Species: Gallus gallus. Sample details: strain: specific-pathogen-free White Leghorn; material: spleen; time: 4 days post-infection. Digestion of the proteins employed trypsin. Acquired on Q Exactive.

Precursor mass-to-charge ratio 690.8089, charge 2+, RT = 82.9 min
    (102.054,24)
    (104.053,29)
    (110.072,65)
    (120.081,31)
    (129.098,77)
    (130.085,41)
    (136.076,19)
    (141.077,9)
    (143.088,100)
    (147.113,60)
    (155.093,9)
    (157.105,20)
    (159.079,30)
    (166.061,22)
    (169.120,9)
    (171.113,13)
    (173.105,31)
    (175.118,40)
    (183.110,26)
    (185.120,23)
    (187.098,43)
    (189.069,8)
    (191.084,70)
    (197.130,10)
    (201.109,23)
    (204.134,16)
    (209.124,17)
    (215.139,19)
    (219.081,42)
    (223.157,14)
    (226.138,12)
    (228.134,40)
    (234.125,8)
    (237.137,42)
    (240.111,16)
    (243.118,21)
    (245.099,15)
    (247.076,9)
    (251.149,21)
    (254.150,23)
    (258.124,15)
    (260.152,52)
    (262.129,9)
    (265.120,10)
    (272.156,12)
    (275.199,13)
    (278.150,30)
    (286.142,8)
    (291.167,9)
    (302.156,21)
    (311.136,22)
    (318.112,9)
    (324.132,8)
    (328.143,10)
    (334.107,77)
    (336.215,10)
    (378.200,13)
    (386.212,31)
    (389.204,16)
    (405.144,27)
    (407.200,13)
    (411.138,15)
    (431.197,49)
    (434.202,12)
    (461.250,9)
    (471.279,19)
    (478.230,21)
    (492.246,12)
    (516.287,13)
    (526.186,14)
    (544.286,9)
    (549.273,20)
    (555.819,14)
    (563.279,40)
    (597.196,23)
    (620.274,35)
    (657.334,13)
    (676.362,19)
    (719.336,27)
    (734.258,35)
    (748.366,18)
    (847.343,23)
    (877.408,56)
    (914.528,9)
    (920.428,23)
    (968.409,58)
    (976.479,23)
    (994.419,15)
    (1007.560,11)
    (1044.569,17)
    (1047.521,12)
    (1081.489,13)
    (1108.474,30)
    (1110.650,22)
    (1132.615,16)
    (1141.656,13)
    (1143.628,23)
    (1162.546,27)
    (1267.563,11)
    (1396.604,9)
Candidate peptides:
1. SMDAVEQAAAEMK - 99%
PTMs: none
Monoisotopic mass: 1379.6061 Da
Precursor error: -2.1 ppm
Bonds covered: 10 of 12
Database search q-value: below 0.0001
From protein: Collagen alpha-3(VI) chain (COL6A3, P15989)
Position in protein: 560-572
Protein's organism: Gallus gallus
Precursor neutral mass: 1379.603 Da
Order not shown by the fragments: S1-M2, Q7-A8
Ion assignments:
y(1) +K	147.11
y(2) +M	278.15
y(3) +E	407.20
y(4) +A	478.23
y(5) +A	549.27
y(7) +QA	748.37
y(8) +E	877.41
y(9) +V	976.48
y(10) +A	1047.52
y(11) +D	1162.55
b(2) +SM	219.08
b(3) +D	334.11
b(4) +A	405.14
y(1)-NH3	130.09
a(2)	191.08
int. DAV	286.14
int. MDA	318.11
Imm-E	102.05
Imm-M	104.05